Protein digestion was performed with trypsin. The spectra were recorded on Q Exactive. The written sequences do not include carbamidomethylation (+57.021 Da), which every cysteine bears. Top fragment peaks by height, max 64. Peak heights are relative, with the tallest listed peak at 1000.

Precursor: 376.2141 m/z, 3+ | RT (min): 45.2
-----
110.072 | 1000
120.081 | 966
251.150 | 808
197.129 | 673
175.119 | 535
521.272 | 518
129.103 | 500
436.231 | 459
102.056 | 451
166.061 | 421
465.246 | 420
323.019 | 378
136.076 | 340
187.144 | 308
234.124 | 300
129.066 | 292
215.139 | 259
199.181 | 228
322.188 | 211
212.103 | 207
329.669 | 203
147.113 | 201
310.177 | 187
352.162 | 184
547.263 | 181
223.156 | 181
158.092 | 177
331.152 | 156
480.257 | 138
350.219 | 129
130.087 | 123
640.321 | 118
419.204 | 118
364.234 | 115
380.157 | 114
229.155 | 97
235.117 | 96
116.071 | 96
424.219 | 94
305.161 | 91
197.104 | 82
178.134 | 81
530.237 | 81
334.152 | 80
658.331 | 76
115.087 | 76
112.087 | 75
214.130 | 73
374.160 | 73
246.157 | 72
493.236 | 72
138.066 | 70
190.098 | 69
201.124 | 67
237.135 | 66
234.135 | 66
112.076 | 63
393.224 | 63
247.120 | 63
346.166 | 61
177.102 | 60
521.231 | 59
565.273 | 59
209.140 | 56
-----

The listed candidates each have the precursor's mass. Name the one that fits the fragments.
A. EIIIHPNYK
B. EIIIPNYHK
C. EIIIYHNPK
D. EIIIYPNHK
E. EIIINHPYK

The peptide is EIIIHPNYK (A).

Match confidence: 0.99
Explained peaks: 102.056 [a1], 110.072 [Imm-H], 129.103 [y1-H2O], 130.087 [y1-NH3], 136.076 [Imm-Y], 147.113 [y1], 215.139 [a2], 310.177 [y2], 329.669 [y5^2+], 364.234 [int. IIH], 424.219 [y3], 521.272 [y4], 658.331 [y5]
Likely interfering peptide: LHVDPENFR (3+), giving 175.119 [y1], 251.150 [b2], 322.188 [y2], 350.219 [b3], 436.231 [y3], 465.246 [b4], 565.273 [y4]